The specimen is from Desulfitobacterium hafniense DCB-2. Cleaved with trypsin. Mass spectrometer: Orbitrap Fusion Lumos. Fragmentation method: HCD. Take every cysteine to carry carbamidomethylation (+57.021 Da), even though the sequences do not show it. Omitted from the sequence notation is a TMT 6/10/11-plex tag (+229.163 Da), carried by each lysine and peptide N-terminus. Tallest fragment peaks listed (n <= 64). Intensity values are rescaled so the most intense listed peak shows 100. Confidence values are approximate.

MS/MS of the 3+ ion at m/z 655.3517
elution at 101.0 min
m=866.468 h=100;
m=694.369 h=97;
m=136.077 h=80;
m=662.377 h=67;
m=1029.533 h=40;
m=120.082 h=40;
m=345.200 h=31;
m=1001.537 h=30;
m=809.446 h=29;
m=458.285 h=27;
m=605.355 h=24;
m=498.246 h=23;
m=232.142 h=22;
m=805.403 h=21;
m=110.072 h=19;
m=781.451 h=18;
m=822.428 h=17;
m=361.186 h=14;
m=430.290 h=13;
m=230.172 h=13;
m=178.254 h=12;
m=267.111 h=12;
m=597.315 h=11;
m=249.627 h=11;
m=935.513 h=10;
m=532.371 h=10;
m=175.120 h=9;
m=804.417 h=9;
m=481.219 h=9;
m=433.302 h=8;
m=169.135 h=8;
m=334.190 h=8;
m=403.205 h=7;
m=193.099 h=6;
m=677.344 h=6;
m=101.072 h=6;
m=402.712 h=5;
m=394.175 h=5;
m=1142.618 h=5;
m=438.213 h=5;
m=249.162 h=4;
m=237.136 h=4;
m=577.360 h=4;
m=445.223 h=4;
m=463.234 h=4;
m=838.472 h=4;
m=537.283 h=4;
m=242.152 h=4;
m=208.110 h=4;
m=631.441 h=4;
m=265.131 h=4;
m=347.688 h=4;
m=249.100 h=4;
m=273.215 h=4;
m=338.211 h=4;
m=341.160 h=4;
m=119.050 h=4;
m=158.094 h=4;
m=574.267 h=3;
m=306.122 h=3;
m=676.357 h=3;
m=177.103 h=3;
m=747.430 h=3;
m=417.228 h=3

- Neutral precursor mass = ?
  1963.033 Da, the result of (m/z minus 1.00728) times 3.

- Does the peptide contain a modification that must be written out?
  Yes. Modification(s): deamidation on Q13.

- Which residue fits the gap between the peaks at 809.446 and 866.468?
  The spacing of 57.022 matches glycine (G), whose residue mass is 57.021.

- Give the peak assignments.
  y1 +R 175.120; y2 +G 232.142; y3 +Q[+0.9840] 361.186; y4 +H 498.246; y4(2+) 249.627; y5 +V 597.315; y6 +P 694.369; y6(2+) 347.688; y7 +Q 822.428; y8 +I 935.513; b1 +D 345.200; b2 +I 458.285; b3 +F 605.355; b4 +G 662.377; b5 +F 809.446; b6 +G 866.468; b7 +Y 1029.533; b8 +I 1142.618; y1-NH3 158.094; y4-NH3 481.219; y6-NH3 677.344; y7-NH3 805.403; y7-NH3(2+) 403.205; a2 430.290; a3 577.360; a5 781.451; a6 838.472; a7 1001.537; internal VH 237.136; internal IQ 242.152; internal HQ[+0.9840] 267.111; internal PVH 334.190; internal PVHQ[+0.9840] 463.234; imm. Q 101.072; imm. H 110.072; imm. F 120.082; imm. Y 136.077; whole tag 230.172

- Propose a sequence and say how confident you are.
  DIFGFGYIQPVHQ[+0.9840]GR
Conf.: confident

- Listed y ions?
  y1, y2, y3, y4, y5, y6, y7 and y8.